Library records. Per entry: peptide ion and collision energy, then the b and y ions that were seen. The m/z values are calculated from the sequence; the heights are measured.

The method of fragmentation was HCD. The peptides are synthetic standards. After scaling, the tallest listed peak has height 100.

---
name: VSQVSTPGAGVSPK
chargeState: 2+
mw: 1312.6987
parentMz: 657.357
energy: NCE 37
mass_to_charge: [147.113, 187.108, 244.166, 315.166, 331.198, 356.703, 414.235, 430.266, 487.287, 558.325, 615.346, 712.399, 813.446, 900.479, 999.547]
intensity: [8, 9, 21, 27, 41, 6, 4, 3, 12, 5, 7, 100, 19, 52, 21]
ion: ["y1", "b2", "y2", "b3", "y3", "y8²⁺", "b4", "y4", "y5", "y6", "y7", "y8", "y9", "y10", "y11"]

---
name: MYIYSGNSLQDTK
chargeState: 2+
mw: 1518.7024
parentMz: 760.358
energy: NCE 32
mass_to_charge: [147.113, 248.160, 295.111, 363.187, 408.195, 491.246, 556.765, 571.258, 604.330, 613.307, 691.362, 715.312, 805.405, 862.427, 949.458, 1112.522, 1225.606, 1388.669]
intensity: [2, 11, 100, 9, 22, 13, 1, 1, 7, 1, 8, 1, 5, 27, 54, 63, 22, 3]
ion: ["y1", "y2", "b2", "y3", "b3", "y4", "y10²⁺", "b4", "y5", "y11²⁺", "y6", "b6", "y7", "y8", "y9", "y10", "y11", "y12"]

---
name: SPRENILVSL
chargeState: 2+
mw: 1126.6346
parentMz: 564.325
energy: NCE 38
mass_to_charge: [132.102, 185.092, 219.134, 292.643, 341.193, 349.185, 470.236, 584.279, 697.363, 810.447, 909.515, 996.547]
intensity: [37, 3, 61, 6, 4, 6, 3, 42, 100, 91, 21, 4]
ion: ["y1", "b2", "y2", "b5²⁺", "b3", "b6²⁺", "b4", "b5", "b6", "b7", "b8", "b9"]

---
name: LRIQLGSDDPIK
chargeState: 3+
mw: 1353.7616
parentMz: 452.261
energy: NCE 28
mass_to_charge: [147.113, 256.171, 260.197, 270.192, 312.713, 337.671, 341.224, 357.250, 366.182, 383.277, 472.277, 511.335, 548.293, 587.304, 621.346, 624.419, 674.336, 681.441, 731.357, 844.441]
intensity: [17, 23, 3, 11, 5, 6, 2, 41, 4, 12, 14, 100, 2, 22, 6, 12, 35, 10, 78, 12]
ion: ["y1", "b4²⁺", "y2", "b2", "b5²⁺", "y6²⁺", "b6²⁺", "y3", "y7²⁺", "b3", "y4", "b4", "b10²⁺", "y5", "y11²⁺", "b5", "y6", "b6", "y7", "y8"]

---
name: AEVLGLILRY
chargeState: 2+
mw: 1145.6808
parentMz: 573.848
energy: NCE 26
mass_to_charge: [182.081, 201.087, 300.155, 338.182, 413.239, 424.274, 451.266, 470.261, 473.808, 483.311, 538.329, 564.350, 583.345, 677.434, 696.429, 734.456, 809.513, 847.540, 946.608, 965.614]
intensity: [3, 43, 54, 8, 11, 2, 13, 6, 7, 5, 2, 23, 8, 14, 4, 100, 1, 56, 26, 3]
ion: ["y1", "b2", "b3", "y2", "b4", "y7²⁺", "y3", "b5", "y8²⁺", "b9²⁺", "y9²⁺", "y4", "b6", "y5", "b7", "y6", "b8", "y7", "y8", "b9"]

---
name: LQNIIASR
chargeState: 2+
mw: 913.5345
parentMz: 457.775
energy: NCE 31
mass_to_charge: [175.119, 242.150, 262.151, 333.188, 356.193, 401.233, 446.272, 469.277, 559.356, 673.399, 801.458]
intensity: [6, 27, 4, 18, 12, 1, 37, 2, 19, 100, 10]
ion: ["y1", "b2", "y2", "y3", "b3", "y7²⁺", "y4", "b4", "y5", "y6", "y7"]

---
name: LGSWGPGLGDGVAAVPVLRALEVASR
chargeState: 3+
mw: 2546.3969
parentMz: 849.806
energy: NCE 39
mass_to_charge: [171.113, 175.119, 258.145, 333.188, 432.257, 561.299, 605.867, 655.401, 690.920, 726.438, 745.420, 768.404, 775.972, 804.483, 861.997, 890.507, 947.049, 975.560, 1024.087, 1052.597]
intensity: [23, 46, 15, 5, 20, 4, 17, 7, 10, 34, 7, 5, 7, 100, 21, 87, 13, 33, 42, 40]
ion: ["b2", "y1", "b3", "y3", "y4", "y5", "y11²⁺", "y12²⁺", "y13²⁺", "y14²⁺", "y7", "b8", "y15²⁺", "y16²⁺", "y17²⁺", "y18²⁺", "y19²⁺", "y20²⁺", "y21²⁺", "y22²⁺"]